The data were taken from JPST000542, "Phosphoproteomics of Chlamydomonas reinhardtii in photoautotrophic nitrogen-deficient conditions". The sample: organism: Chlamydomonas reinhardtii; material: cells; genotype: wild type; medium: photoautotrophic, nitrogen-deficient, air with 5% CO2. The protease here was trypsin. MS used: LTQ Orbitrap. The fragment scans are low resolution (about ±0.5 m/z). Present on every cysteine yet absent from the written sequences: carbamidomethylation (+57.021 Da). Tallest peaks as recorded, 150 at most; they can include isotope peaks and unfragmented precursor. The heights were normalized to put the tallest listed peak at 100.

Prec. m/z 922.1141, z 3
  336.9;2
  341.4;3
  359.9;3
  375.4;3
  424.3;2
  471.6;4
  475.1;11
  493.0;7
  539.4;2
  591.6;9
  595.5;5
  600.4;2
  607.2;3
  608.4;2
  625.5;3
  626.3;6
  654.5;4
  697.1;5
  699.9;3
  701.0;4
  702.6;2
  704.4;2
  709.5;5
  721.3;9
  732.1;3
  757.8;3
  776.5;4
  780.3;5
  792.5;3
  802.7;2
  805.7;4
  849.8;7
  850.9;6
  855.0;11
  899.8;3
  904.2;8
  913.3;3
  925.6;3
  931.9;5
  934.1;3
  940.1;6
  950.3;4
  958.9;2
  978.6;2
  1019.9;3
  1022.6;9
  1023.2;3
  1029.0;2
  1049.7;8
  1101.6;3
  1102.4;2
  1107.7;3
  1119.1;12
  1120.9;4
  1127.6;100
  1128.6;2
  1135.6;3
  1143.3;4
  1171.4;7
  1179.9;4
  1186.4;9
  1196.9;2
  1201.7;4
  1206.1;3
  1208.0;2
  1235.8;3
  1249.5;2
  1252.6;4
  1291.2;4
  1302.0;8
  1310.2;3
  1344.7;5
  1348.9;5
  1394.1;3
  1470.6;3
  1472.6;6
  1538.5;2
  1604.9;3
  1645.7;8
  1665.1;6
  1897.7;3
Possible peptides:
  [Gln->pyro-Glu]-QPQSSPLSVEEQVASLYAGTNGYLDK	probable, 90%
Calculated mass: 2763.3239 Da | Mass error: -1.2 ppm | Share of listed intensity explained: 39% | Cleavages seen: 8 of 25 | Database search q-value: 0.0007
Labelled peaks: {"375.4": "y3+", "595.5": "y5+", "709.5": "y6+", "1101.6": "y10+", "1022.6": "y19++", "1127.6": "y21++", "1171.4": "y22++", "424.3": "b4+", "721.3": "b7+", "697.1": "b13++", "792.5": "y7-H2O+", "591.6": "b6-NH3+", "1645.7": "b16-H2O+", "1186.4": "b23-H2O++"}